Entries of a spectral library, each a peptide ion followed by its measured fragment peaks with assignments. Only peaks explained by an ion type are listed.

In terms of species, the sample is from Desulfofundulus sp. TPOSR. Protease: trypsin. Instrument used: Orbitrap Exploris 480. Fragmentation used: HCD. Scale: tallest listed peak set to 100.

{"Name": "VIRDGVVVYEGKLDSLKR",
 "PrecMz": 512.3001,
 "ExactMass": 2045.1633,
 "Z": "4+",
 "peakList": [
  {"peak_mz": 102.056, "rel": 1.3, "annotation": "immonium E"},
  {"peak_mz": 136.076, "rel": 39.0, "annotation": "immonium Y"},
  {"peak_mz": 171.150, "rel": 10.7, "annotation": "int(VV-28)"},
  {"peak_mz": 175.120, "rel": 12.9, "annotation": "y1"},
  {"peak_mz": 185.165, "rel": 2.4, "annotation": "a2"},
  {"peak_mz": 186.124, "rel": 11.7, "annotation": "int(GK)"},
  {"peak_mz": 199.145, "rel": 3.9, "annotation": "int(VV)"},
  {"peak_mz": 201.124, "rel": 1.1, "annotation": "int(SL)"},
  {"peak_mz": 235.145, "rel": 13.5, "annotation": "int(VY-28)"},
  {"peak_mz": 252.171, "rel": 3.2, "annotation": "y4^2"},
  {"peak_mz": 263.140, "rel": 6.1, "annotation": "int(VY)"},
  {"peak_mz": 265.119, "rel": 10.7, "annotation": "int(YE-28)"},
  {"peak_mz": 293.113, "rel": 8.3, "annotation": "int(YE)"},
  {"peak_mz": 297.158, "rel": 1.9, "annotation": "int(EGK-18)"},
  {"peak_mz": 299.208, "rel": 1.3, "annotation": "int(GKL)"},
  {"peak_mz": 303.216, "rel": 2.5, "annotation": "y2"},
  {"peak_mz": 315.166, "rel": 1.5, "annotation": "int(EGK)"},
  {"peak_mz": 320.696, "rel": 2.8, "annotation": "b6^2"},
  {"peak_mz": 350.137, "rel": 1.8, "annotation": "int(YEG)"},
  {"peak_mz": 366.230, "rel": 1.3, "annotation": "y6^2"},
  {"peak_mz": 369.262, "rel": 1.9, "annotation": "b3"},
  {"peak_mz": 370.229, "rel": 2.3, "annotation": "b7^2"},
  {"peak_mz": 403.561, "rel": 10.0, "annotation": "y10^3"},
  {"peak_mz": 416.299, "rel": 2.7, "annotation": "y3"},
  {"peak_mz": 430.275, "rel": 5.4, "annotation": "y7^2"},
  {"peak_mz": 436.585, "rel": 3.9, "annotation": "y11^3"},
  {"peak_mz": 436.918, "rel": 5.4, "annotation": "y11^3 13C"},
  {"peak_mz": 449.781, "rel": 1.5, "annotation": "y8-18^2"},
  {"peak_mz": 458.784, "rel": 43.1, "annotation": "y8^2"},
  {"peak_mz": 478.228, "rel": 1.3, "annotation": "int(YEGK)"},
  {"peak_mz": 484.286, "rel": 1.2, "annotation": "b4"},
  {"peak_mz": 503.335, "rel": 15.0, "annotation": "y4"},
  {"peak_mz": 507.799, "rel": 1.6, "annotation": "prec-18^4"},
  {"peak_mz": 514.300, "rel": 29.5, "annotation": "y9-18^2"},
  {"peak_mz": 523.305, "rel": 33.3, "annotation": "y9^2"},
  {"peak_mz": 541.312, "rel": 14.5, "annotation": "b5"},
  {"peak_mz": 595.830, "rel": 3.2, "annotation": "y10-18^2"},
  {"peak_mz": 596.329, "rel": 5.3, "annotation": "y10-17^2"},
  {"peak_mz": 604.837, "rel": 100.0, "annotation": "y10^2"},
  {"peak_mz": 612.014, "rel": 3.9, "annotation": "y16^3"},
  {"peak_mz": 612.386, "rel": 17.8, "annotation": "a6"},
  {"peak_mz": 618.360, "rel": 21.8, "annotation": "y5"},
  {"peak_mz": 640.379, "rel": 83.4, "annotation": "b6"},
  {"peak_mz": 645.367, "rel": 1.7, "annotation": "y11-18^2"},
  {"peak_mz": 649.708, "rel": 3.1, "annotation": "y17^3"},
  {"peak_mz": 650.043, "rel": 6.4, "annotation": "y17^3 13C"},
  {"peak_mz": 654.372, "rel": 41.0, "annotation": "y11^2"},
  {"peak_mz": 703.905, "rel": 8.8, "annotation": "y12^2"},
  {"peak_mz": 711.453, "rel": 15.3, "annotation": "a7"},
  {"peak_mz": 731.445, "rel": 29.1, "annotation": "y6"},
  {"peak_mz": 739.449, "rel": 66.6, "annotation": "b7"},
  {"peak_mz": 810.523, "rel": 5.6, "annotation": "a8"},
  {"peak_mz": 838.516, "rel": 16.5, "annotation": "b8"},
  {"peak_mz": 859.540, "rel": 4.0, "annotation": "y7"},
  {"peak_mz": 916.561, "rel": 23.1, "annotation": "y8"},
  {"peak_mz": 1001.586, "rel": 1.4, "annotation": "b9"},
  {"peak_mz": 1045.610, "rel": 9.8, "annotation": "y9"}
]}
How sure: 99%